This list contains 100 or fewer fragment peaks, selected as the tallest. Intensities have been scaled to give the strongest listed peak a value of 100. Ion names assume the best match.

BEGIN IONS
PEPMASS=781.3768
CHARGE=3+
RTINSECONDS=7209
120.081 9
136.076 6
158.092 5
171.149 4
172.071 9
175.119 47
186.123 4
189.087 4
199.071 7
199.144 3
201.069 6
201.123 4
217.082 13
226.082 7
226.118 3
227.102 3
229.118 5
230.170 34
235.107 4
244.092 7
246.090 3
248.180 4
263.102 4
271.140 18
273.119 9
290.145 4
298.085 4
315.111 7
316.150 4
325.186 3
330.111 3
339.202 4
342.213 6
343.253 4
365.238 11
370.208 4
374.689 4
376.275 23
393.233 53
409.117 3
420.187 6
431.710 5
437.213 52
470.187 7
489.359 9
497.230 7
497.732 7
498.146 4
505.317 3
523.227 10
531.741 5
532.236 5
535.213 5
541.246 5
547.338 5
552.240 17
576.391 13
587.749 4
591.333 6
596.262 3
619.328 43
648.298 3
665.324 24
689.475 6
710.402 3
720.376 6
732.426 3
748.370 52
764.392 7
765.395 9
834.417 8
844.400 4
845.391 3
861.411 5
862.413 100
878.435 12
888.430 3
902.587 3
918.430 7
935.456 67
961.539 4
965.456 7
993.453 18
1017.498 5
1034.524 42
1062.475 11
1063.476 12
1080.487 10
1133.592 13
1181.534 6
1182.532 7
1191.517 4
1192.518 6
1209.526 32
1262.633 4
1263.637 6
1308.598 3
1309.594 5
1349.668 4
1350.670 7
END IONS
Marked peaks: [(175.119, "y1"), (290.145, "y2"), (437.213, "y3"), (552.240, "y4"), (665.324, "y5"), (764.392, "y6"), (878.435, "y7"), (935.456, "y8"), (1034.524, "y9"), (1133.592, "y10"), (1262.633, "y11"), (1349.668, "y12"), (393.233, "b1"), (619.328, "b3"), (748.370, "b4"), (862.413, "b5"), (993.453, "b6"), (1080.487, "b7"), (1209.526, "b8"), (1308.598, "b9"), (158.092, "y1-NH3"), (273.119, "y2-NH3"), (420.187, "y3-NH3"), (535.213, "y4-NH3"), (648.298, "y5-NH3"), (861.411, "y7-NH3"), (918.430, "y8-NH3"), (1017.498, "y9-NH3"), (844.400, "b5-H2O"), (845.391, "b5-NH3"), (1062.475, "b7-H2O"), (1191.517, "b8-H2O"), (365.238, "a1"), (591.333, "a3"), (720.376, "a4"), (834.417, "a5"), (965.456, "a6"), (1181.534, "a8"), (171.149, "int VV-CO"), (172.071, "int GN"), (189.087, "int SE-CO"), (199.071, "int SE-H2O"), (199.144, "int VV"), (201.123, "int EV-CO"), (217.082, "int SE"), (226.082, "int EN-H2O"), (227.102, "int PE"), (229.118, "int EV"), (235.107, "int DF-CO"), (244.092, "int EN"), (246.090, "int NM"), (263.102, "int DF"), (271.140, "int VGN"), (316.150, "int SEV"), (370.208, "int VVGN"), (470.187, "int PEEN"), (120.081, "immonium F"), (136.076, "immonium Y"), (230.170, "whole tag"), (1063.476, "b7-H2O+i"), (1182.532, "a8+i"), (1192.518, "b8-H2O+i"), (1263.637, "y11+i"), (1309.594, "b9+i")]
ID: (tmt)-YPEENMSEVVGNVLDFDR
Posterior probability: 99%
Alternatives: none found
Modified residues: a TMT 6/10/11-plex tag on the N-terminus | Theoretical neutral mass: 2341.1099 Da | Explained intensity: 82% | Bonds covered: 16 of 17 | Measured neutral mass: 2341.109 Da | Stretches of unproven order: P2-E3

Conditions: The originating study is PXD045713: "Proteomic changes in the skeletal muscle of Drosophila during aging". The material is from Drosophila melanogaster. Sample details: run type: fraction series; strain: w1118; material: thorax (skeletal muscle), male; mixed conditions: age 1 week and 8 weeks; fraction: 10. Protease used: trypsin. The mass spectrometer used was Orbitrap Fusion, with HCD as the fragmentation method.